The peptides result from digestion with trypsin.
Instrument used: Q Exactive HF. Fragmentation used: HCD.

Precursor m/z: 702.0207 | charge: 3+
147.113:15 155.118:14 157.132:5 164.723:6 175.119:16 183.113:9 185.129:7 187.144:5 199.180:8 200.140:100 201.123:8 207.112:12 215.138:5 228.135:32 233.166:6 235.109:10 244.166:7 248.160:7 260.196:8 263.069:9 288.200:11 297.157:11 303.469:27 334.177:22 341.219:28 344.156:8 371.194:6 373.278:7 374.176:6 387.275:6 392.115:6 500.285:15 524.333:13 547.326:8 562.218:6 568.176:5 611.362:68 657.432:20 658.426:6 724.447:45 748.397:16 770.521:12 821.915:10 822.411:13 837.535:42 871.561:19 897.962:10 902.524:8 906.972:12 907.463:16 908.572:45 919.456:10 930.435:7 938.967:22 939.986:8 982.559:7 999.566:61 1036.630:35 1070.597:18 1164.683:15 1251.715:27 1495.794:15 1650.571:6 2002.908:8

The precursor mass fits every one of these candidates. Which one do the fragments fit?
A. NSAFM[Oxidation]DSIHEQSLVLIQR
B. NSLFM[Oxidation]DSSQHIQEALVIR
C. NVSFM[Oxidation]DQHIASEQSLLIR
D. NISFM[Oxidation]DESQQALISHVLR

D fits best. Series b and y, matched ions: 1 for A, 6 for B, 2 for C and 16 for D.

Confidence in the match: 99%
Ions assigned: int AL-CO 157.132 | y(1) 175.119 | int IS-H2O 183.113 | int AL 185.129 | a(2) 200.140 | int IS 201.123 | int SF-CO 207.112 | b(2) 228.135 | int SF 235.109 | int M[Oxidation]D 263.069 | y(2) 288.200 | b(3)-H2O 297.157 | int SQQ 344.156 | y(3) 387.275 | int M[Oxidation]DE 392.115 | y(4) 524.333 | y(5) 611.362 | y(6) 724.447 | y(13)++ 748.397 | y(14)++ 821.915 | y(14)++ isotope 822.411 | y(7) 837.535 | y(16)-CH4SO++ 906.972 | y(8) 908.572 | y(16)++ 938.967 | y(9) 1036.630 | y(10) 1164.683 | y(11) 1251.715 | y(13) 1495.794